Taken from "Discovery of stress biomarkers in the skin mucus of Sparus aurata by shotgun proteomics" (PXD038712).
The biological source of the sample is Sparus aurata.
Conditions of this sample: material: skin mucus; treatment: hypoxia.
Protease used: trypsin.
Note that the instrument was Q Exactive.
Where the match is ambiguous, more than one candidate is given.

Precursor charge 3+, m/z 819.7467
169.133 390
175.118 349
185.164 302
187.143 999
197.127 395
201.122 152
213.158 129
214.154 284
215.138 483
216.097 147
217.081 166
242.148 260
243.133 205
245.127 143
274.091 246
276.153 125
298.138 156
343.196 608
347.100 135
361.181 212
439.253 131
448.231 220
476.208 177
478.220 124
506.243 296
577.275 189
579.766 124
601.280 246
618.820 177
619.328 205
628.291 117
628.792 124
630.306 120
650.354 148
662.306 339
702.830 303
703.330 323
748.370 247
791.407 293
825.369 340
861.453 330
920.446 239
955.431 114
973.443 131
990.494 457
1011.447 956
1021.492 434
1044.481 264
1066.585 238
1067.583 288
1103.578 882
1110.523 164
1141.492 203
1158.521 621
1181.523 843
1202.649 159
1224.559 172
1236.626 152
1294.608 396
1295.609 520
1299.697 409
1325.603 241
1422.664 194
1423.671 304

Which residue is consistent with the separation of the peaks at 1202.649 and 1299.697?
Here the gap is 97.048, a match for proline (P) with its residue mass of 97.053.

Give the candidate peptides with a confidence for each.
KVEDEPSTSANPVLELELTEEK
Confidence in the match: very high, 99%

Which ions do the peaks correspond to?
1103.578 [y9] | 1158.521 [b11] | 990.494 [y8] | 1299.697 [y11] | 861.453 [y7] | 506.243 [y4] | 1044.481 [b10] | 748.370 [y6] | 601.280 [b5] | 619.328 [y5] | 1141.492 [b11-NH3] | 1202.649 [y10] | 650.354 [y11++] | 439.253 [internal-PVLE] | 973.443 [b9] | 276.153 [y2] | 478.220 [b9-H2O++] | 579.766 [b11++] | 628.792 [b12++ iso1] | 628.291 [b12++] | 955.431 [b9-H2O]
Probably mixed in: TIQIC(+57.02)TETLEC(+57.02)LR, charge 2, m/z 818.90; its peaks: 175.118 [y1] | 215.138 [b2] | 343.196 [b3] | 448.231 [y3] | 577.275 [y4] | 791.407 [y6] | 920.446 [y7] | 1021.492 [y8] | 1181.523 [y9] | 1294.608 [y10] | 1422.664 [y11]